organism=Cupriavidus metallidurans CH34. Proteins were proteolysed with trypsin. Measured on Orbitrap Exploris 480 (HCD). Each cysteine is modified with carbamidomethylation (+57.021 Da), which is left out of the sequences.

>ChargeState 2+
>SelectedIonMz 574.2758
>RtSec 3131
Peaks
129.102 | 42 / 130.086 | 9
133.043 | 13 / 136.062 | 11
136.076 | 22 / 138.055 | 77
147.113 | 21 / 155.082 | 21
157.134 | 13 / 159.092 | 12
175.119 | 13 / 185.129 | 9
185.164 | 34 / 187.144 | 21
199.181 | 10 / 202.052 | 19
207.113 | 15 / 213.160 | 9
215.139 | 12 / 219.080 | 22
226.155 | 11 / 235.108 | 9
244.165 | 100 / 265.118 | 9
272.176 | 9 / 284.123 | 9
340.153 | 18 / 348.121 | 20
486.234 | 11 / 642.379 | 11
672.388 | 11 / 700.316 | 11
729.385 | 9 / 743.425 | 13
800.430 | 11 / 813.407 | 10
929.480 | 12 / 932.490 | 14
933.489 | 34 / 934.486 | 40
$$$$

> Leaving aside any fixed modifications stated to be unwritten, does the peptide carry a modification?
Yes, specifically oxidation on M2.

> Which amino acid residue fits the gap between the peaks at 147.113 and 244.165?
The distance between the peaks is 97.052, which fits the residue mass of proline (P), 97.053.

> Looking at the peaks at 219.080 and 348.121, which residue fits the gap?
Observed 129.041, residue mass 129.043, matched to glutamate (E).

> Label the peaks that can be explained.
y_1 (147.113) | y_2 (244.165) | y_7 (800.430) | y_8 (929.480) | b_2 (219.080) | b_3 (348.121) | y_1-H2O (129.102) | y_1-NH3 (130.086) | y_2-H2O (226.155) | b_2-CH4SO (155.082) | b_3-CH4SO (284.123) | b_6-H2O (700.316) | internal WLAD (486.234) | immonium W (159.092)

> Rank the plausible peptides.
1. AM[+15.9949]EAWLADPK: 99%

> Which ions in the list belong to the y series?
y1, y2, y7 and y8.